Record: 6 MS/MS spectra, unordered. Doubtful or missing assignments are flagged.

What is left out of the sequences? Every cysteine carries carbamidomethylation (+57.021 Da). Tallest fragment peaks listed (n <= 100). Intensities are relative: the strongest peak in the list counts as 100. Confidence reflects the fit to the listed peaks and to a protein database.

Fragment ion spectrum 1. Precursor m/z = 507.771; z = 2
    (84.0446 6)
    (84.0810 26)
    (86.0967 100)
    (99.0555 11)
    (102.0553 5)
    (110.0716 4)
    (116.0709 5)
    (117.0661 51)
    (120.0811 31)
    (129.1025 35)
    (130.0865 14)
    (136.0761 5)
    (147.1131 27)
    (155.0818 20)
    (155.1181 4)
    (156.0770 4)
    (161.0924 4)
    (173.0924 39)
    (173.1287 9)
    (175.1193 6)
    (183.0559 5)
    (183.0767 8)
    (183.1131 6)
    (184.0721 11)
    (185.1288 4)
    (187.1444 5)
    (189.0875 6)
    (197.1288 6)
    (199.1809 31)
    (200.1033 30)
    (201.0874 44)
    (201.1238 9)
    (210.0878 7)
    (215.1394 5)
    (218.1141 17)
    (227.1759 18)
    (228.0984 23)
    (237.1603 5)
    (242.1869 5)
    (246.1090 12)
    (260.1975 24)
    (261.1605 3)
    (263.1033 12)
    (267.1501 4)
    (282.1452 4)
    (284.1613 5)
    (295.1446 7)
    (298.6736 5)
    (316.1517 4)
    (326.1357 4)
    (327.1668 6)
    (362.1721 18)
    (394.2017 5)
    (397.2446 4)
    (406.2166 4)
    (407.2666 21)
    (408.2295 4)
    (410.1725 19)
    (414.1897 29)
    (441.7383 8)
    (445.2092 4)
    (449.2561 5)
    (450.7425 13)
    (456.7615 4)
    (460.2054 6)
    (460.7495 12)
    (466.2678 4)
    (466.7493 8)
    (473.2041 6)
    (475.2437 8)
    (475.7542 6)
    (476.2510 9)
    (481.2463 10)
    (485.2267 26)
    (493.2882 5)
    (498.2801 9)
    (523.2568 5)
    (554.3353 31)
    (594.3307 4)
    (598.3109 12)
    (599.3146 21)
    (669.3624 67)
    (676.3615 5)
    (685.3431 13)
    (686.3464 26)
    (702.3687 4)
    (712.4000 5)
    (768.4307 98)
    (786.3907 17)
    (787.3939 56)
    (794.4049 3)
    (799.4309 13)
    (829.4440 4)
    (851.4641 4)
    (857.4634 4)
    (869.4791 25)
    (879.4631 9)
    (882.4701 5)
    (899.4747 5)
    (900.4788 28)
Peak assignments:
ion	m/z
y1	147.1131
y2	260.1975
y3	407.2666
y5	685.3431
y1-H2O	129.1025
y1-NH3	130.0865
y2-H2O	242.1869
b4-H2O	475.2437
imm(K-NH3)	84.0810
imm(L/I)	86.0967
imm(F)	120.0811
imm(Y)	136.0761
Rank 1: KNSYN(deam)FIK, weak; KN(deam)SYNFIK, very weak
Too few site-determining ions to place the modification firmly.
Observed mass: 1013.527 Da

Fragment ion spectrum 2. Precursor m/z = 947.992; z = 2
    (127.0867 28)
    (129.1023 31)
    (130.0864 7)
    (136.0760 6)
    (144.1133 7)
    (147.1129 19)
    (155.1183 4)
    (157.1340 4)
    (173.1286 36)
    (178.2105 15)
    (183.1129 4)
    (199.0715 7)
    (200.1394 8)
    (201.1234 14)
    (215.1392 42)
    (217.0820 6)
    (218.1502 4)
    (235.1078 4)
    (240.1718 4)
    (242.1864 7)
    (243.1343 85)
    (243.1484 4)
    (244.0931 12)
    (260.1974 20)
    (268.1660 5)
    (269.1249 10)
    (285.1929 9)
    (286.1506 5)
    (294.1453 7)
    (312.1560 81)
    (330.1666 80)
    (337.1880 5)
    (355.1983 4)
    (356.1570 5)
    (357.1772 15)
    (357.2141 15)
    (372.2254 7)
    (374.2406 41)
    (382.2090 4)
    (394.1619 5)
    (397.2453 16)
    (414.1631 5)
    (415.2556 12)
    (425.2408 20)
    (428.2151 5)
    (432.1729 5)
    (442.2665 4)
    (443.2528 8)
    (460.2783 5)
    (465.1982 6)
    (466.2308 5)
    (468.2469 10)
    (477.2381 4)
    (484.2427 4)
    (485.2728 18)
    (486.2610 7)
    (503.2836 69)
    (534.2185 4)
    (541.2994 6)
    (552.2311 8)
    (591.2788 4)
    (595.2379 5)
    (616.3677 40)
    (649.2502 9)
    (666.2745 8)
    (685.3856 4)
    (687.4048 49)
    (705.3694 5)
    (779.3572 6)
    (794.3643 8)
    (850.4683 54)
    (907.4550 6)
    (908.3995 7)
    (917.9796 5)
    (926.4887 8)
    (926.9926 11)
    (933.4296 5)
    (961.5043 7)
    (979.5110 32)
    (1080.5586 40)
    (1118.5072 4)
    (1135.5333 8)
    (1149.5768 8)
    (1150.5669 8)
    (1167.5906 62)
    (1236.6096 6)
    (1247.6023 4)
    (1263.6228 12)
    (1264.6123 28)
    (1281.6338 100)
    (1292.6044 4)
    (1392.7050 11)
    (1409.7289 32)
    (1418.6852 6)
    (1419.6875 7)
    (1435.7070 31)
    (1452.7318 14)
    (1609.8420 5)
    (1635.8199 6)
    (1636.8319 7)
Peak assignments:
ion	m/z
y1	147.1129
y2	260.1974
y3	374.2406
y4	503.2836
y5	616.3677
y6	687.4048
y7	850.4683
y8	979.5110
y9	1080.5586
y10	1167.5906
y11	1281.6338
b2	243.1343
b3	330.1666
b4	443.2528
y1-H2O	129.1023
y1-NH3	130.0864
y2-H2O	242.1864
y3-NH3	357.2141
y4-H2O	485.2728
y4-NH3	486.2610
y8-H2O	961.5043
y10-H2O	1149.5768
y10-NH3	1150.5669
y11-H2O	1263.6228
y11-NH3	1264.6123
b3-H2O	312.1560
b4-H2O	425.2408
a2	215.1392
a4	415.2556
int(SI-CO)	173.1286
int(SI-H2O)	183.1129
int(ES-H2O)	199.0715
int(SI)	201.1234
int(ES)	217.0820
int(YA)	235.1078
int(EN)	244.0931
int(IEN)	357.1772
int(TEY)	394.1619
int(AIEN)	428.2151
int(NSTE)	432.1729
int(TEYA)	465.1982
int(EYAI)	477.2381
imm(Y)	136.0760
Rank 1: LESIK(ac)NSTEYAIENLK at M+1, strong
Mods: acetylation on K5
Observed mass: 1893.969 Da (M+1 peak)

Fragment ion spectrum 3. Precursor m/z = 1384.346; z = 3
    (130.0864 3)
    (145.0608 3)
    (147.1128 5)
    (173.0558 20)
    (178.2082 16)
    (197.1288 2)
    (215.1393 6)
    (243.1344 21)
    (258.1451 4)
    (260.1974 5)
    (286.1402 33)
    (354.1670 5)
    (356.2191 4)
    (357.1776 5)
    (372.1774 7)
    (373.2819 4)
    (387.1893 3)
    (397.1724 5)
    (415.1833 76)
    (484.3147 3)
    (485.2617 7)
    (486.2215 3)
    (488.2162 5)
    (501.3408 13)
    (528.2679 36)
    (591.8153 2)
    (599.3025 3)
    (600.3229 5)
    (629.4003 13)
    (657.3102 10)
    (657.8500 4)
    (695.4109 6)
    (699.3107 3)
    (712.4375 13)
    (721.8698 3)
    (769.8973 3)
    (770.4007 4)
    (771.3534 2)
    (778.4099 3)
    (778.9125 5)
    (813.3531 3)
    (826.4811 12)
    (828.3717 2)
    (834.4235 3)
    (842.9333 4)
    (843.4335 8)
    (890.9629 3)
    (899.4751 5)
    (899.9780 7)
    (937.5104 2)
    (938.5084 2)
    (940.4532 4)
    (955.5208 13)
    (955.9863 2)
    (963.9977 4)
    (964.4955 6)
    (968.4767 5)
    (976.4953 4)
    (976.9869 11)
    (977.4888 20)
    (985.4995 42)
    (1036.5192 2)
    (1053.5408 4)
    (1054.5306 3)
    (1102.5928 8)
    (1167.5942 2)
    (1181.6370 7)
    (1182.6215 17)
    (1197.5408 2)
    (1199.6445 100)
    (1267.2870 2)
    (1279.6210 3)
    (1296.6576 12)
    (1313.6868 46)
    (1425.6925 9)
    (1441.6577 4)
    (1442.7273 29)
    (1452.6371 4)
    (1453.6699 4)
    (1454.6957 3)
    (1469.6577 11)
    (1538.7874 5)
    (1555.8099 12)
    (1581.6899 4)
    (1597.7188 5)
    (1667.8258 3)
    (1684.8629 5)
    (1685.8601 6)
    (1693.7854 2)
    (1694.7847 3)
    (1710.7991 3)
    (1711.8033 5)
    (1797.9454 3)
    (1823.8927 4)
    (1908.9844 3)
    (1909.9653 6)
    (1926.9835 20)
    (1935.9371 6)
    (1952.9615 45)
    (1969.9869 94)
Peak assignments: none
Rank 1: none found
Observed mass: 4150.016 Da

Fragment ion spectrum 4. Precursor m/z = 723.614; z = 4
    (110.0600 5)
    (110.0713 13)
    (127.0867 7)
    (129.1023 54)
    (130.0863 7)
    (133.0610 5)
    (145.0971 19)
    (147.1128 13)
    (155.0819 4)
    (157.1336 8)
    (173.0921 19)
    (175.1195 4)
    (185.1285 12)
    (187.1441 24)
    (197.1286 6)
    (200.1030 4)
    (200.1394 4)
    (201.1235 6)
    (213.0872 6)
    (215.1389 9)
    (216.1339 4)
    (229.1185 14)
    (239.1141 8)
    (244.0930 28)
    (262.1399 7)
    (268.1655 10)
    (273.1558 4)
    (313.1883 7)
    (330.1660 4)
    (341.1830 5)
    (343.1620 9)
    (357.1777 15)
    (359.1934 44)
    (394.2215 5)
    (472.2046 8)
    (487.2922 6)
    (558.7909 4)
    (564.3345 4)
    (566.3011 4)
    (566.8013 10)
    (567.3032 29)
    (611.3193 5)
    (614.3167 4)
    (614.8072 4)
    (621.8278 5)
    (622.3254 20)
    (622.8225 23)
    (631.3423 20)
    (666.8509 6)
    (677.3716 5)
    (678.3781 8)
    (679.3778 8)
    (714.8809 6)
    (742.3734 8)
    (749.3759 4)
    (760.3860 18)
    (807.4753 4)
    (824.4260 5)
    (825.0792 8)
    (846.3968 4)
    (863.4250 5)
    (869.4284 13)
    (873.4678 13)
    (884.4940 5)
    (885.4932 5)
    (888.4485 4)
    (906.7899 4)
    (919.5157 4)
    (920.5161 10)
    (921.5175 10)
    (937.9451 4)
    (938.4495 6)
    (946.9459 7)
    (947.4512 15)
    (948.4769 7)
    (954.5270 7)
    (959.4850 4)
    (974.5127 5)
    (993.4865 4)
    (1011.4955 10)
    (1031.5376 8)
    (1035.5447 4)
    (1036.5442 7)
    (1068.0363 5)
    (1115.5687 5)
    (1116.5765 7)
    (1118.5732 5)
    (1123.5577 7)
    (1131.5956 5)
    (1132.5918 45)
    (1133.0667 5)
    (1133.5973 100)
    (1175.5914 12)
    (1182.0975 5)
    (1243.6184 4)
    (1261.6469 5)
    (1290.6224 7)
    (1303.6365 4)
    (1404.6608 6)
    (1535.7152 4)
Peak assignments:
ion	m/z
y1	147.1128
y2	262.1399
y3	359.1934
y4	487.2922
y6	631.3423
y7	760.3860
y8	873.4678
y9	974.5127
y10	1031.5376
y11	1118.5732
y12	1175.5914
y13	1290.6224
y14	1404.6608
y19++	946.9459
y26+++	906.7899
b2	173.0921
b12++	622.3254
y1-H2O	129.1023
y1-NH3	130.0863
y3-H2O	341.1830
y6-NH3	614.3167
y7-H2O	742.3734
y19-H2O++	937.9451
b2-H2O	155.0819
b3-H2O	268.1655
a2	145.0971
int(GSK)	273.1558
int(SKP)	313.1883
int(TID)	330.1660
int(DQV)	343.1620
int(IDQ)	357.1777
int(DQVE)	472.2046
b12++ iso1	622.8225
y19-H2O++ iso1	938.4495
y19++ iso1	947.4512
Rank 1: ATIDQVELKGTSDKNN(deam)GSGTLEGSKPDK at M+1, moderate; ATIDQVELKGTSDKN(deam)N(deam)GSGTLEGSKPDK, very weak
A deamidated peptide is hard to tell from a heavier isotope of the unmodified one.
Observed mass: 2890.427 Da (M+1 peak)

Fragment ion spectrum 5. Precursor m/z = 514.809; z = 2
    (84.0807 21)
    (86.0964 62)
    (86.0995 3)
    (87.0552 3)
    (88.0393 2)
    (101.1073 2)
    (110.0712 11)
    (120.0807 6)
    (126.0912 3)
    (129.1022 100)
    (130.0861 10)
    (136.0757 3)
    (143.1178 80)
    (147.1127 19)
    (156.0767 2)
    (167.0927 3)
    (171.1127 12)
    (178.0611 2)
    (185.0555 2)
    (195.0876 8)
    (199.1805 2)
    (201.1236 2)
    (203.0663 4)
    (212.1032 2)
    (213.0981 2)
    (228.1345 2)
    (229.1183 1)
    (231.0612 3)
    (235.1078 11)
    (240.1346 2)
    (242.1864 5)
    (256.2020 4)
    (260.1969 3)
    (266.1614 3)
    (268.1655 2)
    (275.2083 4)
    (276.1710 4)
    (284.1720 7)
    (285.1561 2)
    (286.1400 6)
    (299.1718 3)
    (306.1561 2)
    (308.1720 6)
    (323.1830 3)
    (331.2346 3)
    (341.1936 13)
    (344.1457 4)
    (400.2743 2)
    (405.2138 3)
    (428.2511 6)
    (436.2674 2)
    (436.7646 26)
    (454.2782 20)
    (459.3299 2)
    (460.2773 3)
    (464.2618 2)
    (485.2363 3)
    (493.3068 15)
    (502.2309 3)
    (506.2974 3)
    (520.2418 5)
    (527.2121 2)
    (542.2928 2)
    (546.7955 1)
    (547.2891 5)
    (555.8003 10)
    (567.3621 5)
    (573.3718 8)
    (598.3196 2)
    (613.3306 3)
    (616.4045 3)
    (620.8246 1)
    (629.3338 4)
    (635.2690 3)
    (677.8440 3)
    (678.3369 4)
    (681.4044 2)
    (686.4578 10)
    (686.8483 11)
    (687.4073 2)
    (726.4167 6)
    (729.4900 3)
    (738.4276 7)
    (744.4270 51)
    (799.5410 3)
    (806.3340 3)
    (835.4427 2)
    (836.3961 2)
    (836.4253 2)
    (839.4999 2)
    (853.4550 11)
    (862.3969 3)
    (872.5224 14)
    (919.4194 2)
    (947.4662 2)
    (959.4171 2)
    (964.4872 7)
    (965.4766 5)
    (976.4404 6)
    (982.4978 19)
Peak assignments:
ion	m/z
y1	147.1127
y2	260.1969
y3	331.2346
y4	460.2773
y6	687.4073
y7	744.4270
y8	872.5224
y8++	436.7646
b4++	228.1345
y1-H2O	129.1022
y1-NH3	130.0861
y2-H2O	242.1864
y7-H2O	726.4167
y8-NH3++	428.2511
a2	256.2020
int(GNI)	285.1561
imm(K-NH3)	84.0807
imm(L/I)	86.0964
imm(N)	87.0552
imm(K)	101.1073
Rank 1: (ac)-IKGNIEALK at M+1, strong
Mods: acetylation on the N-terminus
Observed mass: 1027.603 Da (M+1 peak)

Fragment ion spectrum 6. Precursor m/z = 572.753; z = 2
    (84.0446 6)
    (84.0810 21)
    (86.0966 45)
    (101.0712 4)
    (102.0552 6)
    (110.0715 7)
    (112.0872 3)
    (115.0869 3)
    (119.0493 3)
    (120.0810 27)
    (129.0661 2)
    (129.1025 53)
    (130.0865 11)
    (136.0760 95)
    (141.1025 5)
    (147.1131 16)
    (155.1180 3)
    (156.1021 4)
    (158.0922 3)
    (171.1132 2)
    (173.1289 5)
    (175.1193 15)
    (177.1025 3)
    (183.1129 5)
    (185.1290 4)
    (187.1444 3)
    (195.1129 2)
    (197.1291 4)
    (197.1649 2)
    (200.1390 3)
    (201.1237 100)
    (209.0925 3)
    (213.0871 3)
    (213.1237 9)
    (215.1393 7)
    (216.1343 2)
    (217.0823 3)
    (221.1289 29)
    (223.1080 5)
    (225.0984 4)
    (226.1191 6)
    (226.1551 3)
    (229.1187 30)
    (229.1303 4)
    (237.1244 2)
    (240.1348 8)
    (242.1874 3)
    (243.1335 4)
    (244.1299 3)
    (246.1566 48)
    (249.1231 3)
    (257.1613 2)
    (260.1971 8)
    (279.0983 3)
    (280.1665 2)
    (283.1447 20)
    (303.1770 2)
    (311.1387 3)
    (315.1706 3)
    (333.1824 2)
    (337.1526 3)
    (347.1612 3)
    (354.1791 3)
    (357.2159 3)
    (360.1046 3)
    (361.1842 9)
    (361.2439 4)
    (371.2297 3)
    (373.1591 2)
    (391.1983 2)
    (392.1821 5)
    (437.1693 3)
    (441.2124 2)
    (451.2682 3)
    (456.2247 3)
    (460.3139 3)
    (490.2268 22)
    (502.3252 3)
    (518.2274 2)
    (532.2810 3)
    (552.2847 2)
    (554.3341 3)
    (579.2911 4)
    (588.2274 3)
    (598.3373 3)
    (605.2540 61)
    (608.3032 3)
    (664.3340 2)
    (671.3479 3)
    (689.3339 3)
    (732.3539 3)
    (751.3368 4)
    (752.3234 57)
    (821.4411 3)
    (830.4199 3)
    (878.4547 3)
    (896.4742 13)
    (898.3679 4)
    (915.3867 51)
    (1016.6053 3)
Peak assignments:
ion	m/z
y1	175.1193
y2	246.1566
y3	361.1842
y4	490.2268
y5	605.2540
y6	752.3234
y7	915.3867
b2	229.1187
b3	392.1821
y1-NH3	158.0922
y2-NH3	229.1303
y5-NH3	588.2274
a2	201.1237
int(YF-CO)	283.1447
int(YF)	311.1387
int(N(deam)ED)	360.1046
imm(E-H2O)	84.0446
imm(L/I)	86.0966
imm(E)	102.0552
imm(R-NH3)	112.0872
imm(F)	120.0810
imm(Y)	136.0760
Rank 1: DIYFN(deam)EDAR at M+1, very strong
Mods: deamidation on N5
Observed mass: 1143.491 Da (M+1 peak)

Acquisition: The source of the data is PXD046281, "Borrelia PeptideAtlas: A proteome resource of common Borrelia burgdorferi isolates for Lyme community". Organism: Borreliella burgdorferi. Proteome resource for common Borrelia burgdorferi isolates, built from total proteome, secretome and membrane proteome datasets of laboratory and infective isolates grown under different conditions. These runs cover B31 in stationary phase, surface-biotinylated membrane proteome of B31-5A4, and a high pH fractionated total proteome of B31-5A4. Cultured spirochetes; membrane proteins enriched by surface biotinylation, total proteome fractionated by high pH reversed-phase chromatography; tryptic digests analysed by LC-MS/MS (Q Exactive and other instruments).